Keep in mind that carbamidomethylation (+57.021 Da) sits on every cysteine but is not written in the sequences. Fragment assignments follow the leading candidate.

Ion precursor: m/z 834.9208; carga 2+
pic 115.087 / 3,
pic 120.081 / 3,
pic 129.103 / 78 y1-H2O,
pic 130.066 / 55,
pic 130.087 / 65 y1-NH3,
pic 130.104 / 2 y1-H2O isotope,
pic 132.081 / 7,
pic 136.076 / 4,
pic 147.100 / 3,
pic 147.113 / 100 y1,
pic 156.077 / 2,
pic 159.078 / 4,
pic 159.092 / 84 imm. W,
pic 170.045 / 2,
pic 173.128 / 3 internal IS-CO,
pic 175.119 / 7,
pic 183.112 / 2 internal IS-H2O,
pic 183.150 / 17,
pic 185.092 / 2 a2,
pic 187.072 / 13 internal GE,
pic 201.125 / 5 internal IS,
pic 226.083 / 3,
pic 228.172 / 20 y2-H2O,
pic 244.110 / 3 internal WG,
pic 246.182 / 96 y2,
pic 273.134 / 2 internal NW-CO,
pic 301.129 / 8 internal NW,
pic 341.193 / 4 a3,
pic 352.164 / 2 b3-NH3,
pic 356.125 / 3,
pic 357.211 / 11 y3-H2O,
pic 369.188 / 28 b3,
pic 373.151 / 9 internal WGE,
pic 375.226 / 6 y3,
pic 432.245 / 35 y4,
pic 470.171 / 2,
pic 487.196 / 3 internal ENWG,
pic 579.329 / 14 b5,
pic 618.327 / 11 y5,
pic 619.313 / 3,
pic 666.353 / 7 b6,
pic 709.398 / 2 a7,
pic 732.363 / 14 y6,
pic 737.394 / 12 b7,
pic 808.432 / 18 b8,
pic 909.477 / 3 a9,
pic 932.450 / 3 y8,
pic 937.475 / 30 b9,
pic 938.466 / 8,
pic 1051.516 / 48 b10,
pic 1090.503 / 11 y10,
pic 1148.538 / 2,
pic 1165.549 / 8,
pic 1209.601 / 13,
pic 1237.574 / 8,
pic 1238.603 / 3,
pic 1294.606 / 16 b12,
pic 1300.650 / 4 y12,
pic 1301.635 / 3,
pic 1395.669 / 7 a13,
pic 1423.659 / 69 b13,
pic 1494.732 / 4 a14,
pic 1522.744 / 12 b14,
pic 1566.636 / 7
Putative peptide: [Gln->pyro-Glu]-QTRPISAAENWGEVK
Probability correct: 99%
Close rivals: none
Intensity explained: 84%; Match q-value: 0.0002; Source protein: amidase (SMACR_01628, A0A8S8ZWM5); Taxon: Sordaria macrospora

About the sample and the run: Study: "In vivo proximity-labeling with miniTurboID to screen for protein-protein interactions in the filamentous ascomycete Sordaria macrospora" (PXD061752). Sample origin: Sordaria macrospora. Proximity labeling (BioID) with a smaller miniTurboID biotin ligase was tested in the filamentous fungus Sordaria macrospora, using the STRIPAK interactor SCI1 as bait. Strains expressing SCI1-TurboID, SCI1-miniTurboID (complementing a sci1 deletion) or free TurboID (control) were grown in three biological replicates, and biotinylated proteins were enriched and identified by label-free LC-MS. Sample conditions: material: mycelium, biotin affinity-enriched proteins; medium: Biomalt maize medium. The protease used was trypsin. The experiment used Q Exactive HF as its mass spectrometer. Multiply charged fragments may be listed at their singly charged m/z, since the data were charge-deconvoluted.